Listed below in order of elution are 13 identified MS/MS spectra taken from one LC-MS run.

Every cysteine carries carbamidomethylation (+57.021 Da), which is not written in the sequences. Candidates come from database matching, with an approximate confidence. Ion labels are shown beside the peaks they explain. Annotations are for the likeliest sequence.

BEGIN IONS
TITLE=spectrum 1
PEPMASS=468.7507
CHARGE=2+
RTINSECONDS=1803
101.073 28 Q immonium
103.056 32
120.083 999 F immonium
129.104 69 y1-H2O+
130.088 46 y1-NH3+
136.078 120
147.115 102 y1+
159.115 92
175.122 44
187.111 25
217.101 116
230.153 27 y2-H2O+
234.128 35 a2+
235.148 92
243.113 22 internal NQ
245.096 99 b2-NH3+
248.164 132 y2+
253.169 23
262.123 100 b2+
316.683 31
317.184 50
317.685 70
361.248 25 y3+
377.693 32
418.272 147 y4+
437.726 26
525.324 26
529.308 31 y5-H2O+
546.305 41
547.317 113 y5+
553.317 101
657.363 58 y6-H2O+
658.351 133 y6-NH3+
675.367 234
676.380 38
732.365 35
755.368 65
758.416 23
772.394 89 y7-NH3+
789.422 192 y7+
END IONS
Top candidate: FNQEGLTK (0.99)
PTMs: none | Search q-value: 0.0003 | Neutral mass: 935.487 Da

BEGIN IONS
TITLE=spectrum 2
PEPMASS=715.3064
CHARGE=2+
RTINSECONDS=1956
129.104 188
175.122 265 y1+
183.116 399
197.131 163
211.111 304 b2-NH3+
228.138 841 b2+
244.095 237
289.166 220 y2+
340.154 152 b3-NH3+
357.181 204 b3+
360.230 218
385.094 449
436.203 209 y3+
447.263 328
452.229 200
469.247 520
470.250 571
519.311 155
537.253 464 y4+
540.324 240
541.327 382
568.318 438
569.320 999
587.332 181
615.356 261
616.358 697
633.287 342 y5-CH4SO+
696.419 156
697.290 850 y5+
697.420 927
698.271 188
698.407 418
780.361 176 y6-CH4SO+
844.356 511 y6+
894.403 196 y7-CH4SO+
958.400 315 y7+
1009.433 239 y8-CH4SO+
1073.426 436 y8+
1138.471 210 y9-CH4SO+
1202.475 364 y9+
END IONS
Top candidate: LNEDNFCTM[+15.9949]NR (0.99)
PTMs: oxidation on M9 | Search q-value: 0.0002 | Neutral mass: 1428.598 Da

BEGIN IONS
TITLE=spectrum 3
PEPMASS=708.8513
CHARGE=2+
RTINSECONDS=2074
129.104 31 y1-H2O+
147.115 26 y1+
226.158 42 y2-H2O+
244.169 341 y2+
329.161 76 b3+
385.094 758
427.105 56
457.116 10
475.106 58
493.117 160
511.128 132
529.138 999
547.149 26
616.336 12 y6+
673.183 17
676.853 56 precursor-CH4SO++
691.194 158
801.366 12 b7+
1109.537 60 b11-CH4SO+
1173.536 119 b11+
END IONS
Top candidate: RGDPLM[+15.9949]DGSIDPK (0.90)
PTMs: oxidation on M6 | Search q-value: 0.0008 | Neutral mass: 1415.688 Da

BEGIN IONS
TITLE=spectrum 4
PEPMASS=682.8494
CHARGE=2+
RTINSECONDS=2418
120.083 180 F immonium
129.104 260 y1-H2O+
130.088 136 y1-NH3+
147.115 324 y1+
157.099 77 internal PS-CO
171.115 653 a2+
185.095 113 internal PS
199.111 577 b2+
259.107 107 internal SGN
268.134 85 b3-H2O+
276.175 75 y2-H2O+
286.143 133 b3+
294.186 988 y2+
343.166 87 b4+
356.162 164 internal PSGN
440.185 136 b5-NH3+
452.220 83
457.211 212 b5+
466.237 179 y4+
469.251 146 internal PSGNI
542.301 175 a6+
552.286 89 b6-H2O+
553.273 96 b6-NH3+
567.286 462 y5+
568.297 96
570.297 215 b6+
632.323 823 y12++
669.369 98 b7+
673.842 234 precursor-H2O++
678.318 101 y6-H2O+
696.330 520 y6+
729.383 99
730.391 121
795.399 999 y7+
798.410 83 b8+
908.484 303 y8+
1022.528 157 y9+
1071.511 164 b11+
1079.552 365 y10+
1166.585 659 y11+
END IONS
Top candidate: TPSGNIVETGDFK (0.99)
PTMs: none | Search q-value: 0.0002 | Neutral mass: 1363.684 Da

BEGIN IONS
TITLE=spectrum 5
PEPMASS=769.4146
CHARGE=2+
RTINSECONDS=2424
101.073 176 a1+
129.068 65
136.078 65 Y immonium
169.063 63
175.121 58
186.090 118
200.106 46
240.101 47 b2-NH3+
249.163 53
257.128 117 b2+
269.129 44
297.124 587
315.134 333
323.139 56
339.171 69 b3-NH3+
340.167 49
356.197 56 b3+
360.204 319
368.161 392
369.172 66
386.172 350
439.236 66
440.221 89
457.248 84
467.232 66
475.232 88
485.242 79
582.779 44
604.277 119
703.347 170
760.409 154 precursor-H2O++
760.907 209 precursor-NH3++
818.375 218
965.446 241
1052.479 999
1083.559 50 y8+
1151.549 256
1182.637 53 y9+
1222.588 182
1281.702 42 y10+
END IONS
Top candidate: QQVVEDLYRPYK (0.90)
PTMs: none | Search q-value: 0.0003 | Neutral mass: 1536.815 Da

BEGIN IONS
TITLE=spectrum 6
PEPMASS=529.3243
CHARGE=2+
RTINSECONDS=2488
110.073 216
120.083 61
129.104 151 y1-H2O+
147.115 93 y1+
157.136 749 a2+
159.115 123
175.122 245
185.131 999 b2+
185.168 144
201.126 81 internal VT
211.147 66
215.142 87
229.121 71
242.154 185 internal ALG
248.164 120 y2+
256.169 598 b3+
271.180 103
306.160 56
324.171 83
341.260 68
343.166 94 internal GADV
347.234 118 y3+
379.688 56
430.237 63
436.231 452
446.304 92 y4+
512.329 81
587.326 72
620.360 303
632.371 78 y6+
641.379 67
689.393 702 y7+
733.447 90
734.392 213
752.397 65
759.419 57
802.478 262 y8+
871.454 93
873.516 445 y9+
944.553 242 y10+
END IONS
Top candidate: IAALGADVVTK (0.99)
PTMs: none | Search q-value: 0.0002 | Neutral mass: 1056.634 Da

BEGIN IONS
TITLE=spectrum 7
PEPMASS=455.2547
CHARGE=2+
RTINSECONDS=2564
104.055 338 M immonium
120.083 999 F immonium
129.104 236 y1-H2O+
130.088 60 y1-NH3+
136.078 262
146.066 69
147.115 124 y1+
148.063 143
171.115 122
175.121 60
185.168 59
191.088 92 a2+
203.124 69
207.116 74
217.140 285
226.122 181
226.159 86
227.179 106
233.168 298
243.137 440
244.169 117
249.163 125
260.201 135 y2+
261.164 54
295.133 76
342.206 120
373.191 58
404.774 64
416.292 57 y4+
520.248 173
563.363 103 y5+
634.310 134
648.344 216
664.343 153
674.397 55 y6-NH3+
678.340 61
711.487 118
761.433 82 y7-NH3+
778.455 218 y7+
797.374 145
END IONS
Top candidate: MSQFGVLK (0.99)
PTMs: none | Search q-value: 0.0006 | Neutral mass: 908.495 Da

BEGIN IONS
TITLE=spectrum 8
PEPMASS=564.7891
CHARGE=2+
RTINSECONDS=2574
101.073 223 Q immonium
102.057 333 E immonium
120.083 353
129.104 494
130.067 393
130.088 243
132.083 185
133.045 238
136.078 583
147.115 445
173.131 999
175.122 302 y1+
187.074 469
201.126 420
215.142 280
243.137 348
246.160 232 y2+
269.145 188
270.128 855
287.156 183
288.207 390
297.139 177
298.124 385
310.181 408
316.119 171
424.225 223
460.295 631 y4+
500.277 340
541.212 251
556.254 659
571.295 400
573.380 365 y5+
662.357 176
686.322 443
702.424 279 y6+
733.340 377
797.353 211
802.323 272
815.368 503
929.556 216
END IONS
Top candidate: [-17.0265]-QEGEEITIAR (0.90)
PTMs: cyclisation to pyroglutamate on the N-terminus | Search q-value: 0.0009 | Neutral mass: 1127.564 Da

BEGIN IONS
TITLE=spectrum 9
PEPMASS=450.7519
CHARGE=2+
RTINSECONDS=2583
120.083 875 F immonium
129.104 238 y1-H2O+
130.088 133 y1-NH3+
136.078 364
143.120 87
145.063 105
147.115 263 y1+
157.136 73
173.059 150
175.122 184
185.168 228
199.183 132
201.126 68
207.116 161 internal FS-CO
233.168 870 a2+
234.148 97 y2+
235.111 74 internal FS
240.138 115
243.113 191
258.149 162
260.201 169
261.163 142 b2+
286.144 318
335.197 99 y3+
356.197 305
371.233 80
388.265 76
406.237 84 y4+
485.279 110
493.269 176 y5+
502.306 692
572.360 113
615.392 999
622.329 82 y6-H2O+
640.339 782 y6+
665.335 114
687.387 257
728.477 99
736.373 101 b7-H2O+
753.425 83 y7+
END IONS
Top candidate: FIFSATSK (0.99)
PTMs: none | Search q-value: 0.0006 | Neutral mass: 899.489 Da
Probable co-eluting peptide: DGLINQLK [z=2] - 173.059 is b2+, 260.201 is y2+, 286.144 is b3+, 502.306 is y4+, 615.392 is y5+, 728.477 is y6+

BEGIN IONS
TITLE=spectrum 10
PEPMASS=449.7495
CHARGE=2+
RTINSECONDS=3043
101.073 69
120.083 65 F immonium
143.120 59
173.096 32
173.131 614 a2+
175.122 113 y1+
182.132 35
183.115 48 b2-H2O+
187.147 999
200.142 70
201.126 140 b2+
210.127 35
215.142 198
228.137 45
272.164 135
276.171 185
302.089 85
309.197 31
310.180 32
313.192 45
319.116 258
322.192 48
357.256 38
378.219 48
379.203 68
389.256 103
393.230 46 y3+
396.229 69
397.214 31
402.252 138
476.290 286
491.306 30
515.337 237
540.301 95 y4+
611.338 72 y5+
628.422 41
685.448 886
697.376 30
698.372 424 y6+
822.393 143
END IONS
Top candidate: SLSAFFAR (0.99)
PTMs: none | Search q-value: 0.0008 | Neutral mass: 897.484 Da
Probable co-eluting peptide: TIGIIGLGR [z=2] - 215.142 is b2+, 272.164 is b3+, 402.252 is y4+, 515.337 is y5+, 628.422 is y6+, 685.448 is y7+

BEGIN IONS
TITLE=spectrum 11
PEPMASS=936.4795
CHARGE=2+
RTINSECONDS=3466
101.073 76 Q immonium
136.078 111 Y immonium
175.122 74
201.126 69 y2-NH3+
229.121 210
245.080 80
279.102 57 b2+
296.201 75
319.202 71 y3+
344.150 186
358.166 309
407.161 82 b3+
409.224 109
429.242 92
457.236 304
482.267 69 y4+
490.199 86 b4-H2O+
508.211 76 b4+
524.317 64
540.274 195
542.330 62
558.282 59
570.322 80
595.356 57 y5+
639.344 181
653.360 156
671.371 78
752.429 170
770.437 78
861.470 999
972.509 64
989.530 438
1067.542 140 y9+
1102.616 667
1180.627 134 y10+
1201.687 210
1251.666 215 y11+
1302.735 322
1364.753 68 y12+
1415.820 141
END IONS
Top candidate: YDQTLALEDLDLYTAK (0.99)
PTMs: none | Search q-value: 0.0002 | Neutral mass: 1870.944 Da
Probable co-eluting peptide: LDEVLTVLQPQNIYAR [z=2] - 175.122 is y1+, 229.121 is b2+, 358.166 is b3+, 409.224 is y3+, 457.236 is b4+, 570.322 is b5+, 671.371 is b6+, 770.437 is b7+, 861.470 is y7+, 989.530 is y8+, 1102.616 is y9+, 1201.687 is y10+, 1302.735 is y11+, 1415.820 is y12+

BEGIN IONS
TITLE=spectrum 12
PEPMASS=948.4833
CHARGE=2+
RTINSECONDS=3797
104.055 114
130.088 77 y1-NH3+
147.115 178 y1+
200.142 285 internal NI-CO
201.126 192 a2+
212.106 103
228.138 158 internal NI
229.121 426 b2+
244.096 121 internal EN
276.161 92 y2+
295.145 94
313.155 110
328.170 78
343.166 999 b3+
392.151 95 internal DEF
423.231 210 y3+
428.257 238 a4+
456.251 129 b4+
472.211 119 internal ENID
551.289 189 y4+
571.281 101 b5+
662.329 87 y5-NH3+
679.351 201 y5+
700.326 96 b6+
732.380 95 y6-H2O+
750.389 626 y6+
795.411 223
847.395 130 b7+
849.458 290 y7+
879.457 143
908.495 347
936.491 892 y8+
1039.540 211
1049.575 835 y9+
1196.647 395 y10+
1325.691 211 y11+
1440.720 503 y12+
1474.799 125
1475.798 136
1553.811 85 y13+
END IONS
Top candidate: VENIDEFLSVAQQFEK (0.99)
PTMs: none | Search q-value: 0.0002 | Neutral mass: 1894.952 Da

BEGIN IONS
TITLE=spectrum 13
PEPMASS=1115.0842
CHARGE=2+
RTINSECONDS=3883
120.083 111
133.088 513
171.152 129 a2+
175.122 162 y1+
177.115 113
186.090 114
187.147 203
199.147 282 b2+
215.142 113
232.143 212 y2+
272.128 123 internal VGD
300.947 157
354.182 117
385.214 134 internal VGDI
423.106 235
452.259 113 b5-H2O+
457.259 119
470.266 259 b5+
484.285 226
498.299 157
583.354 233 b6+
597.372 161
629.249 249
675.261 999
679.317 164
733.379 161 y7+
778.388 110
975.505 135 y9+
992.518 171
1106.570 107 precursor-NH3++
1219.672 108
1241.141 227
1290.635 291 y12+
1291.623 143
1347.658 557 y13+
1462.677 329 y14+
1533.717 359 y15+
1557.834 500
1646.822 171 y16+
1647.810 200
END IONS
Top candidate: VVVGDILADGPSMELGEMALGR (0.99)
PTMs: none | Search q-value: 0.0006 | Neutral mass: 2228.154 Da

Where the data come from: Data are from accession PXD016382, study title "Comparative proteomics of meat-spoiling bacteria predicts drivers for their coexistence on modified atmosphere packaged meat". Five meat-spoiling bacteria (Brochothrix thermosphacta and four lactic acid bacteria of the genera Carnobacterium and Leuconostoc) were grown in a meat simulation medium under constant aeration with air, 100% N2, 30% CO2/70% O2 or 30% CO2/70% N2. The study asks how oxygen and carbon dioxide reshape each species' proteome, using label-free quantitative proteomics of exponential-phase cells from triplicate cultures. The sample: material: bacterial cells; medium: meat simulation medium; time: exponential growth phase. Digestion protease: trypsin. Data were collected with HCD fragmentation on Q Exactive HF-X.